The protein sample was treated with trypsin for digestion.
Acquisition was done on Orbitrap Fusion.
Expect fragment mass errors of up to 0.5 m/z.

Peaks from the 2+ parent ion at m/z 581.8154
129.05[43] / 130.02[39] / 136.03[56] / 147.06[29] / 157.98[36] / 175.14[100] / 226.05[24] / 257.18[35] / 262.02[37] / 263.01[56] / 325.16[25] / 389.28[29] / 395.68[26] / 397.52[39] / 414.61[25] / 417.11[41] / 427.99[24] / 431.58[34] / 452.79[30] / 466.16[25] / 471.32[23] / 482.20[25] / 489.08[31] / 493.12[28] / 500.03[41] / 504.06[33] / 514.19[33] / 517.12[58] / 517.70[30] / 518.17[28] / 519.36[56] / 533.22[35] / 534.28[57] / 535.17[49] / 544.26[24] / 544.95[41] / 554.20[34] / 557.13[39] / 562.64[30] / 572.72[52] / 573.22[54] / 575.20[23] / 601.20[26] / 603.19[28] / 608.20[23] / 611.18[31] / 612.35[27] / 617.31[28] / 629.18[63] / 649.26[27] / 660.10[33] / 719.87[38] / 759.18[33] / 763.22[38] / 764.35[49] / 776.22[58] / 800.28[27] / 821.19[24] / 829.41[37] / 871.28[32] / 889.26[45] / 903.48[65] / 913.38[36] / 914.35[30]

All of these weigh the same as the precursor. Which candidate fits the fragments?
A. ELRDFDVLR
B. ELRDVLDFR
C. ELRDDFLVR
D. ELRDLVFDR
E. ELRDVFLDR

Final answer: C, ELRDDFLVR.

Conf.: near certain
Explained peaks: 175.14 -> y1+, 325.16 -> y5++, 514.19 -> b4+, 534.28 -> y4+, 572.72 -> precursor-H2O++, 601.20 -> a5+, 629.18 -> b5+, 649.26 -> y5+, 764.35 -> y6+, 776.22 -> b6+, 889.26 -> b7+